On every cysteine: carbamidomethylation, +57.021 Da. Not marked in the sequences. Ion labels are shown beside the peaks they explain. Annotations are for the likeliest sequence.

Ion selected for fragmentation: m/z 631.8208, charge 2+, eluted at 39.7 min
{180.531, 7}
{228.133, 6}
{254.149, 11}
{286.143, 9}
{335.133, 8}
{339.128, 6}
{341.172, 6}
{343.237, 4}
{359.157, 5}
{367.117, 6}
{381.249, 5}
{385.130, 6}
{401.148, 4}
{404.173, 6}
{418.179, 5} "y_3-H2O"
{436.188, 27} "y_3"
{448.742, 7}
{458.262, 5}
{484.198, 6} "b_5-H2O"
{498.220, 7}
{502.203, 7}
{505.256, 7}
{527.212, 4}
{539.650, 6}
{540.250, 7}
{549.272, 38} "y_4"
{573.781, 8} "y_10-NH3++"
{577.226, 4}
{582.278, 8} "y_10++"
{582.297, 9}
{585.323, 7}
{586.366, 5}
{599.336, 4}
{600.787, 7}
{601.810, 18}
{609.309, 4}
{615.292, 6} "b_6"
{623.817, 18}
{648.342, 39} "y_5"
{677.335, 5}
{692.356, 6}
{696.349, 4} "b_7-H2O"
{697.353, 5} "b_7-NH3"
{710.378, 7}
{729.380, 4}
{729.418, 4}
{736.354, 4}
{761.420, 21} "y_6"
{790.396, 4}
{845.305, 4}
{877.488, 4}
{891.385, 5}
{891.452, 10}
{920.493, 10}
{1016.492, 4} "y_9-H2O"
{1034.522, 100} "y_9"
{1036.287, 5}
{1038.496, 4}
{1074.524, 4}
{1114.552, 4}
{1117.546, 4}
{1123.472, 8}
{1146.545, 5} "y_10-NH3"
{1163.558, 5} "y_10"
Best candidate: VEN[+0.9840]GTLVIECK, 98%
Modified residues: deamidation on N3 | Molecular formula: C53H91N13O20S | Matched intensity: 47% | Cleavages seen: 6 of 10 | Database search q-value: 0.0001 | Protein: Putative auto-transporter adhesin, head GIN domain (SAMN05444388_103179, A0A1M5KRS8) | Taxon: Flavobacterium johnsoniae | Observed mass: 1261.627 Da

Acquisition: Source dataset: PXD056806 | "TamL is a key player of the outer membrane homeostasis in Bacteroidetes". Source species: Flavobacterium johnsoniae. enzyme=trypsin. Instrument | timsTOF Pro.